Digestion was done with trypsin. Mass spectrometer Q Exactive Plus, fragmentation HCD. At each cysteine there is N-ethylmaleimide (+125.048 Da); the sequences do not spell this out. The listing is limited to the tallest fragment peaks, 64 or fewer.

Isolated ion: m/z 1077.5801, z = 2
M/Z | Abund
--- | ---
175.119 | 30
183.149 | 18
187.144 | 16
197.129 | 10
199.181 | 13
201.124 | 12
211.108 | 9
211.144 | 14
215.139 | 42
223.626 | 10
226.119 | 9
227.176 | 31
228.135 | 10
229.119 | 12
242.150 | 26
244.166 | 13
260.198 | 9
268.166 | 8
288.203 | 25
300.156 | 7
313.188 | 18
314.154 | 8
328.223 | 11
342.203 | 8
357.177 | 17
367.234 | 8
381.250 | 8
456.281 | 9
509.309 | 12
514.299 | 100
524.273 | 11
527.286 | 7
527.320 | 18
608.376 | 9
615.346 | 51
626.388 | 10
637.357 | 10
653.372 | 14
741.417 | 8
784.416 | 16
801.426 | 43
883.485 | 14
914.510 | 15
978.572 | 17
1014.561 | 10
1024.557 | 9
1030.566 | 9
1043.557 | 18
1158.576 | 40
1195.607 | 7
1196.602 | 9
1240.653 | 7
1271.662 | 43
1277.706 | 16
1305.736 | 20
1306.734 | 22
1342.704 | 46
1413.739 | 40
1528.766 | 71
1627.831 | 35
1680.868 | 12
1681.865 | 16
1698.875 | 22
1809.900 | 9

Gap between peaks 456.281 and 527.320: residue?
Gap 71.039: alanine (A), residue mass 71.037.

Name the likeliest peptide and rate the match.
#1 TLLQAVDAALDEIWTPELR (confidence 0.99)

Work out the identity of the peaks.
175.12 -> y1; 288.20 -> y2; 514.30 -> y4; 615.35 -> y5; 801.43 -> y6; 914.51 -> y7; 1043.56 -> y8; 1158.58 -> y9; 1271.66 -> y10; 1342.70 -> y11; 1413.74 -> y12; 1528.77 -> y13; 1627.83 -> y14; 1698.88 -> y15; 215.14 -> b2; 328.22 -> b3; 456.28 -> b4; 527.32 -> b5; 626.39 -> b6; 741.42 -> b7; 883.49 -> b9; 1240.65 -> b12; 1680.87 -> y15-H2O; 1809.90 -> y16-NH3; 197.13 -> b2-H2O; 509.31 -> b5-H2O; 608.38 -> b6-H2O; 978.57 -> b10-H2O; 187.14 -> a2; 199.18 -> LL-CO internal; 201.12 -> LD-CO internal; 227.18 -> LL internal; 229.12 -> LD internal; 242.15 -> LQ internal; 300.16 -> ALD internal; 313.19 -> LQA internal; 357.18 -> AVDA internal; 1681.87 -> y15-H2O 13C

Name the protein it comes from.
Elongator complex protein 1 (Elp1, Q9VGK7), residues 1185 to 1203 (shared; other genes: 1).

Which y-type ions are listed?
y1, y2, y4, y5, y6, y7, y8, y9, y10, y11, y12, y13, y14 and y15.

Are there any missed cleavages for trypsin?
It has none.